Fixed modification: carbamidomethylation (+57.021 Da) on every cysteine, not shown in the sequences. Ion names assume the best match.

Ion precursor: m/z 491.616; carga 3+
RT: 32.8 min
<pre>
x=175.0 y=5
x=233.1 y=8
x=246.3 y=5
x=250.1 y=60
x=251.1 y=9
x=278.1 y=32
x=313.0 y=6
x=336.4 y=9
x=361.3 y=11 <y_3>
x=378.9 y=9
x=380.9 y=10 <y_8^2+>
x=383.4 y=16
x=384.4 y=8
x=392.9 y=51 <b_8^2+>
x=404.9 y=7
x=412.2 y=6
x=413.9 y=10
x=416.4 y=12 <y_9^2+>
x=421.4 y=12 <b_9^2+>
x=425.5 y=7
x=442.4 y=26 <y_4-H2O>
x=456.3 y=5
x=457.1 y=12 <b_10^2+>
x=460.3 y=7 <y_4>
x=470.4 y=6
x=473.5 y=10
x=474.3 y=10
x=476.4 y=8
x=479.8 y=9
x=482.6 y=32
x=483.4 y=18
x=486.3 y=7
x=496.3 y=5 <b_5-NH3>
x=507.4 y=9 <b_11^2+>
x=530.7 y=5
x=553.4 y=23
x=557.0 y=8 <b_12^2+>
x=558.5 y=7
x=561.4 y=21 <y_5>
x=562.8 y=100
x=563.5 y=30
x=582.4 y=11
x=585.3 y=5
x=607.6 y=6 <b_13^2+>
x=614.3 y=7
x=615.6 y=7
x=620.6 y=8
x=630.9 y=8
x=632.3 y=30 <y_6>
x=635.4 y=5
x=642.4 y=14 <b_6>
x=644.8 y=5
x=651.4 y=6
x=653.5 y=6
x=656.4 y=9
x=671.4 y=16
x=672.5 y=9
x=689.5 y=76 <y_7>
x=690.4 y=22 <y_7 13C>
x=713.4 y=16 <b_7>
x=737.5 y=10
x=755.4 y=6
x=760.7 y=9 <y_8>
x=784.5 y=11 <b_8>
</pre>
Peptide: AKEALEAAGATVTLK - secure, 99%
Mods: none | Molecular formula: C64H113N17O22 | Explained intensity: 38% | Backbone bonds with an ion: 8 of 14 | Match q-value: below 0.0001 | Precursor neutral mass: 1471.826 Da

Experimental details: In terms of species, the sample is from Cutibacterium granulosum DSM 20700. Cleavage enzyme: trypsin. The measurements used Orbitrap Fusion Lumos as the mass spectrometer and CID for fragmentation. The fragment scans are low resolution (about ±0.5 m/z).